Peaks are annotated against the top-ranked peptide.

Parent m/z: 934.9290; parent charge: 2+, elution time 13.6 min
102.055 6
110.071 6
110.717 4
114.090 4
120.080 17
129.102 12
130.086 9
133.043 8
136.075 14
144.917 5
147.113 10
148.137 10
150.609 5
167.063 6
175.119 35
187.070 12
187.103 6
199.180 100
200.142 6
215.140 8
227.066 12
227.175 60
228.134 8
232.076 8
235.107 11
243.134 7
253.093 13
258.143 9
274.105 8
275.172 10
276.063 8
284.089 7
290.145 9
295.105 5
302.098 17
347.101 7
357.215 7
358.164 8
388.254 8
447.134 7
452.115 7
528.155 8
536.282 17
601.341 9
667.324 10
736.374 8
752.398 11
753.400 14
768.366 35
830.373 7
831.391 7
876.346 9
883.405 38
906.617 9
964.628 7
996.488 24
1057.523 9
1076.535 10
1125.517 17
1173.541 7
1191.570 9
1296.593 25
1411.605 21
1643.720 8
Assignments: 175.12 is y1, 290.15 is y2, 536.28 is y4, 667.32 is y5, 768.37 is y6, 883.41 is y7, 996.49 is y8, 1125.52 is y9, 1296.59 is y11, 1411.61 is y12, 227.18 is b2, 199.18 is a2, 215.14 is internal EI-CO, 232.08 is internal AC(+57.02), 243.13 is internal EI, 276.06 is internal C(+57.02)D, 347.10 is internal AC(+57.02)D, 102.06 is E immonium, 120.08 is F immonium, 133.04 is C(cam) immonium
Putative peptide: LLAC(+57.02)DGNEIDTMFVDR
Confidence: almost certain
PTMs: carbamidomethylation on C4
Theoretical neutral mass: 1867.8444 Da
Intensity explained: 55%
Bond coverage: 11 of 15
Precursor neutral mass: 1867.843 Da
Residues the ladder does not order: A3-C4, G6-N7, F13-V14

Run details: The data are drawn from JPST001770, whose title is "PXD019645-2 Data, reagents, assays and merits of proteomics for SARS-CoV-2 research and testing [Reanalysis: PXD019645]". Cleavage enzyme: trypsin. MS used: Orbitrap Fusion Lumos.